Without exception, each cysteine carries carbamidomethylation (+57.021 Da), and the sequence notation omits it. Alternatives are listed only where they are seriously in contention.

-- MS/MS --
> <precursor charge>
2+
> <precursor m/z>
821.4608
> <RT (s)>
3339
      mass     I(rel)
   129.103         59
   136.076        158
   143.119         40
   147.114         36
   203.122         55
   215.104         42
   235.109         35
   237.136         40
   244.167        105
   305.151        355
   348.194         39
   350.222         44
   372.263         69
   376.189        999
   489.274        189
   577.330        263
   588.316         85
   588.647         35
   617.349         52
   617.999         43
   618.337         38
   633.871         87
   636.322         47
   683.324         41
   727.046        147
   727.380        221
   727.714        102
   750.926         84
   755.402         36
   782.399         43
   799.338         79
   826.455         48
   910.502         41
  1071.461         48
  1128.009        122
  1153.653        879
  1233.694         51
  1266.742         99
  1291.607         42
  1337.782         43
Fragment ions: 147.114 y1; 244.167 y2; 372.263 y3; 1153.653 y10; 577.330 y10^2; 1266.742 y11; 633.871 y11^2; 1337.782 y12; 750.926 y13^2; 305.151 b2; 376.189 b3; 489.274 b4; 129.103 y1-H2O; 348.194 a3; 235.109 YA internal; 683.324 PEDLVE internal; 136.076 imm. Y
Proposed peptide: [Acetyl]-VYALPEDLVEVKPK
Estimated probability: 0.99
Molecular formula: C77H124N16O23 | Precursor mass error: +2.8 ppm | Intensity explained: 70% | Bond coverage: 7 of 13 | Organism: Homo sapiens | Stretches of unproven order: P5-V11

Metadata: Source species: Homo sapiens. Protein cleavage by trypsin. Fragmented by HCD.